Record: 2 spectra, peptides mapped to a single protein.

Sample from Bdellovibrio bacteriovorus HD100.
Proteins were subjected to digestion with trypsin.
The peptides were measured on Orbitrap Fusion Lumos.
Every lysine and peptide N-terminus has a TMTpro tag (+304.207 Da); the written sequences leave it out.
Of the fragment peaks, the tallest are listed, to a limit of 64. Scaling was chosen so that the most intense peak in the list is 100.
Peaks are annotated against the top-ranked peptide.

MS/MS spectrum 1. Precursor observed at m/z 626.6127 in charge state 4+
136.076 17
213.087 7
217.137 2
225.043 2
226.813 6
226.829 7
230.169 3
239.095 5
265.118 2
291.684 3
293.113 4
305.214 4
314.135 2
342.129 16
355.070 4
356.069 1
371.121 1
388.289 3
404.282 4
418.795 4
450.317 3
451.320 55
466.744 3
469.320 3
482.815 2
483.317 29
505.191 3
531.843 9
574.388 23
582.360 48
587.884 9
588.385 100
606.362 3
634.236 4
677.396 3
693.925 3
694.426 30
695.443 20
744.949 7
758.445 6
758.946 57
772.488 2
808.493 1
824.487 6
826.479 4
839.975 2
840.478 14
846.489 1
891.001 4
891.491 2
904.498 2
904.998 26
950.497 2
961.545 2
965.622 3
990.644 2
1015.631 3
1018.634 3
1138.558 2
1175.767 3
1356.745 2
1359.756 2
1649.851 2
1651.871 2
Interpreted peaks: 136.076 = Y immonium, 213.087 = internal PD, 265.118 = internal EY-28, 291.684 = y2^2, 293.113 = internal EY, 305.214 = intact tag, 342.129 = internal PDE, 404.282 = b1, 418.795 = b2^2, 451.320 = y1, 483.317 = b3^2, 505.191 = internal PDEY, 531.843 = b4^2, 582.360 = y2, 588.385 = b5^2, 634.236 = internal PDEYE, 694.426 = b7^2, 695.443 = y3, 758.946 = b8^2, 772.488 = internal KEPL, 824.487 = y4, 840.478 = b9^2, 904.998 = b10^2, 961.545 = b11^2, 965.622 = b3, 1175.767 = b5, 1649.851 = y11-18
Proposed peptide: VKEPLPDEYELMK - 99%

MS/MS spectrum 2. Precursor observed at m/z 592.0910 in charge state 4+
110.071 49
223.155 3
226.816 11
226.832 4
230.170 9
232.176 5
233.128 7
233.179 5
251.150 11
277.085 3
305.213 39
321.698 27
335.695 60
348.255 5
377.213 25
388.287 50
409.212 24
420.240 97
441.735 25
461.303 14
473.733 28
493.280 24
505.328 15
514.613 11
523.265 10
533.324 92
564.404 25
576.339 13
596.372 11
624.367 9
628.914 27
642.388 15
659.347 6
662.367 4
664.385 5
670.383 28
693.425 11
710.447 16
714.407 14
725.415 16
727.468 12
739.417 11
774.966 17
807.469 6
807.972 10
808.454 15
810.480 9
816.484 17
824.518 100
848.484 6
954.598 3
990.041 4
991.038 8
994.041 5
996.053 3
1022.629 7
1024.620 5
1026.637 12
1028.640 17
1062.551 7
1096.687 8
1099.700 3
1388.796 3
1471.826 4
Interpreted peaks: 110.071 = H immonium, 223.155 = internal LH-28, 251.150 = internal LH, 277.085 = internal M(ox)E, 305.213 = intact tag, 335.695 = b3^2, 409.212 = b4^2, 420.240 = b1, 473.733 = b5^2, 505.328 = a2, 514.613 = b7^3, 533.324 = b2, 564.404 = y2, 596.372 = internal YK, 628.914 = y5^2, 642.388 = a3, 670.383 = b3, 693.425 = internal YKP, 710.447 = y6^2, 725.415 = internal EYK, 727.468 = y3, 774.966 = y7^2, 816.484 = y8-64^2, 824.518 = y4, 848.484 = y8^2
Proposed peptide: DLHM(ox)EYKPYKI - 99%

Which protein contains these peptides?
Alanine dehydrogenase (alaDH, Q6MKC3).

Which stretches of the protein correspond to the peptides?
VKEPLPDEYELMK (74-86), DLHMEYKPYKI (358-368).

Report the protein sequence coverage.
7% of the protein: 24 of 368 residues.